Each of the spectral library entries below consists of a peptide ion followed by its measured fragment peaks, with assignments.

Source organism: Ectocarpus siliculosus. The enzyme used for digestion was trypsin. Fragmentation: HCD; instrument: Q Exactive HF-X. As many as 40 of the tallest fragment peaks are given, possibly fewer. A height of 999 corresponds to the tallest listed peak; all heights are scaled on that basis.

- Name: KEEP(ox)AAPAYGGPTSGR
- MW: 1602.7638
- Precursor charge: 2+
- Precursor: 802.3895
# Peak m/z  Abund  Annotation
129.10  261
175.12  89  y1+
185.09  40  internal P(ox)A
195.11  40
213.12  51
240.13  194  b2-H2O+
256.13  122  internal P(ox)AA
258.15  81  b2+
268.13  47
302.28  40
351.17  84
352.16  36
367.16  46
369.18  144  b3-H2O+
370.16  41  b3-NH3+
385.17  41  internal EP(ox)AA
387.19  304  b3+
458.22  42
481.74  104  y10++
513.27  38
517.26  54
571.27  74  b5+
574.29  116  y6+
609.30  73  y13++
614.31  56  a6+
624.30  66  b6-H2O+
631.32  156  y7+
642.31  348  b6+
674.32  36
738.43  61
785.39  61
793.88  77  precursor-NH3++
794.38  176  y8+
865.42  57  y9+
962.47  999  y10+
1033.50  175  y11+
1104.54  64  y12+
1217.59  667  y13+
1346.63  187  y14+
1475.68  129  y15+
Confidence: 90%